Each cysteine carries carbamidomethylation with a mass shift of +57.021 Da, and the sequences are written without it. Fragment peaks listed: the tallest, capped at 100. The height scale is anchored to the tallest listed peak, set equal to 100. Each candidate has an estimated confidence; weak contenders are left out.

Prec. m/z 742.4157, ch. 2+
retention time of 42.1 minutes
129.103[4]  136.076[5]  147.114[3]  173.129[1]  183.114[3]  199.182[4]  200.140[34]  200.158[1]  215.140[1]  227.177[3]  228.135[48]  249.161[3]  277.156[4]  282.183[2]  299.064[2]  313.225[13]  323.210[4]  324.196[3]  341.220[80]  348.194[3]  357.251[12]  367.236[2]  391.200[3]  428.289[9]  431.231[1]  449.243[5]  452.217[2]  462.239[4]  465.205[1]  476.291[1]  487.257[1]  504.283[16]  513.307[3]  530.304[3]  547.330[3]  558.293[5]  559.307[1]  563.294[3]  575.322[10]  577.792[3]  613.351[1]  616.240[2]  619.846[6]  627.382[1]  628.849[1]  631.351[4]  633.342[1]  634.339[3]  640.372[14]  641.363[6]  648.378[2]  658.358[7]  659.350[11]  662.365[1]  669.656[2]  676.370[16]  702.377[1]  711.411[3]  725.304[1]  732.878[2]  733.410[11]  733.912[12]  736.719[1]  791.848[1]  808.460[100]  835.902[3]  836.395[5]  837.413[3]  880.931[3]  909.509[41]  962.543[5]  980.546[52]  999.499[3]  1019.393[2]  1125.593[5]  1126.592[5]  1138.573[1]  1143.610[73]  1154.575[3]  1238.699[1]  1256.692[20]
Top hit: NLLYATPAPDAPLK (prob. 99%)
Molecular formula: C69H110N16O20; Monoisotopic mass: 1482.8082 Da; Precursor mass error: +5.8 ppm; Bonds covered: 10 of 13; Protein: Calcium/calmodulin-dependent protein kinase type IV (CAMK4, Q16566); Residues: 169-182; Organism: Homo sapiens; Order not fixed by the main ion series: N1-L2, P9-D10, P12-L13
Fragment matches: 129.103 -> y1-H2O+, 136.076 -> Imm-Y, 147.114 -> y1+, 199.182 -> internal-LL-CO, 200.140 -> a2+, 227.177 -> internal-LL, 228.135 -> b2+, 249.161 -> internal-LY-CO, 277.156 -> internal-LY, 282.183 -> internal-APL, 313.225 -> a3+, 323.210 -> b3-H2O+, 324.196 -> b3-NH3+, 341.220 -> b3+, 348.194 -> internal-LYA, 357.251 -> y3+, 428.289 -> y4+, 449.243 -> internal-LYAT, 452.217 -> internal-PAPDA, 476.291 -> a4+, 487.257 -> b4-NH3+, 504.283 -> b4+, 547.330 -> a5+, 558.293 -> b5-NH3+, 575.322 -> b5+, 619.846 -> y12-H2O++, 628.849 -> y12++, 640.372 -> y6+, 648.378 -> a6+, 658.358 -> b6-H2O+, 676.370 -> b6+, 711.411 -> y7+, 733.410 -> parent-H2O++, 733.912 -> parent-H2O++ iso1, 808.460 -> y8+, 909.509 -> y9+, 962.543 -> y10-H2O+, 980.546 -> y10+, 1125.593 -> y11-H2O+, 1126.592 -> y11-NH3+, 1143.610 -> y11+, 1256.692 -> y12+

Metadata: Organism: Homo sapiens. Fragmentation: HCD.